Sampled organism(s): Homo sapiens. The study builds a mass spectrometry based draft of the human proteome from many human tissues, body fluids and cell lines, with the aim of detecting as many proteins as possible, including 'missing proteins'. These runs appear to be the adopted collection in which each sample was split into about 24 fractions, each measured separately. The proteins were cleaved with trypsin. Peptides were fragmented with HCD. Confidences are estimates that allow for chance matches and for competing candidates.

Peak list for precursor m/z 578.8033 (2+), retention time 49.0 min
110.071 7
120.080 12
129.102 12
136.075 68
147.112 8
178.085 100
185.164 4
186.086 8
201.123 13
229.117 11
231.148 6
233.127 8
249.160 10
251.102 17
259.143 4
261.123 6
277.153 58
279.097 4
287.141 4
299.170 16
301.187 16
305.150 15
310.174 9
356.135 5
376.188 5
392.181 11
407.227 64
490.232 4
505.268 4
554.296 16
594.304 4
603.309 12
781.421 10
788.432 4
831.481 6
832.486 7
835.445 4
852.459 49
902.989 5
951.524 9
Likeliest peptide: (ac)-YVANLFPYK [likely] / (ac)-YVANIFPYK [long shot]
The I/L forms fit the peaks equally well.
Annotation (top candidate): 147.112 y1; 310.174 y2; 407.227 y3; 554.296 y4; 781.421 y6; 852.459 y7; 951.524 y8; 305.150 b2; 376.188 b3; 490.232 b4; 603.309 b5; 129.102 y1-H2O; 287.141 b2-H2O; 178.085 a1; 277.153 a2; 186.086 internal AN; 233.127 internal PY-CO; 261.123 internal PY; 299.170 internal ANL; 120.080 imm(F); 136.075 imm(Y)